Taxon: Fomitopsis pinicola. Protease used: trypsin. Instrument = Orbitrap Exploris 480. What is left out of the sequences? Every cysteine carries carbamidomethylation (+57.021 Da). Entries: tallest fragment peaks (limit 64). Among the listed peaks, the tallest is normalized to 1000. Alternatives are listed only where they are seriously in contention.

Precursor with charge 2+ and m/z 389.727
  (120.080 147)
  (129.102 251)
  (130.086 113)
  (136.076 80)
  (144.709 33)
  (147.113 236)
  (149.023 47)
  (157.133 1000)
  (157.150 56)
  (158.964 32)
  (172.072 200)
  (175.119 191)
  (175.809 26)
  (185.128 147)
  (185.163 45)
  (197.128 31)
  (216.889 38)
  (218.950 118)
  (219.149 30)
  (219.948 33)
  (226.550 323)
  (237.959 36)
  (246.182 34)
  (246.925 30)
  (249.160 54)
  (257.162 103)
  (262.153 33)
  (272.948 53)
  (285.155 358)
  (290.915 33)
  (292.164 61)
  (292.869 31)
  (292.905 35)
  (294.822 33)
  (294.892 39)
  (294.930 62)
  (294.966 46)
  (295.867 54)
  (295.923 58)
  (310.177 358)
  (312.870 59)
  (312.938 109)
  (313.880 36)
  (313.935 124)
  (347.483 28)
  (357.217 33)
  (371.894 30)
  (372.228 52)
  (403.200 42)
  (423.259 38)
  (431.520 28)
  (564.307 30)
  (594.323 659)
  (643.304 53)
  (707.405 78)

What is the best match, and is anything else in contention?
ALGNIYK
Confidence in the match: 95%

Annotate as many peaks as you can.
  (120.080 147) [n/a]
  (129.102 251) [y1-H2O]
  (130.086 113) [y1-NH3]
  (136.076 80) [immonium Y]
  (144.709 33) [n/a]
  (147.113 236) [y1]
  (149.023 47) [n/a]
  (157.133 1000) [a2]
  (157.150 56) [n/a]
  (158.964 32) [n/a]
  (172.072 200) [internal GN]
  (175.119 191) [n/a]
  (175.809 26) [n/a]
  (185.128 147) [b2]
  (185.163 45) [n/a]
  (197.128 31) [n/a]
  (216.889 38) [n/a]
  (218.950 118) [n/a]
  (219.149 30) [n/a]
  (219.948 33) [n/a]
  (226.550 323) [n/a]
  (237.959 36) [n/a]
  (246.182 34) [n/a]
  (246.925 30) [n/a]
  (249.160 54) [n/a]
  (257.162 103) [n/a]
  (262.153 33) [n/a]
  (272.948 53) [n/a]
  (285.155 358) [internal LGN]
  (290.915 33) [n/a]
  (292.164 61) [y2-H2O]
  (292.869 31) [n/a]
  (292.905 35) [n/a]
  (294.822 33) [n/a]
  (294.892 39) [n/a]
  (294.930 62) [n/a]
  (294.966 46) [n/a]
  (295.867 54) [n/a]
  (295.923 58) [n/a]
  (310.177 358) [y2]
  (312.870 59) [n/a]
  (312.938 109) [n/a]
  (313.880 36) [n/a]
  (313.935 124) [n/a]
  (347.483 28) [n/a]
  (357.217 33) [n/a]
  (371.894 30) [n/a]
  (372.228 52) [n/a]
  (403.200 42) [n/a]
  (423.259 38) [y3]
  (431.520 28) [n/a]
  (564.307 30) [n/a]
  (594.323 659) [y5]
  (643.304 53) [n/a]
  (707.405 78) [y6]

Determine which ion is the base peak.
That's a2 at m/z 157.133, in other words the first 2 residues (AL), charge 1+, minus CO.

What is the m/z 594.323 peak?
The identity of the m/z 594.323 peak is y5: the last 5 residues (GNIYK), charge 1+.

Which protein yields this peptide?
40S ribosomal protein S23 (DAEQUDRAFT_723897, A0A165SCQ0, Daedalea quercina), residues 33 to 39.

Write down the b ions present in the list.
b2.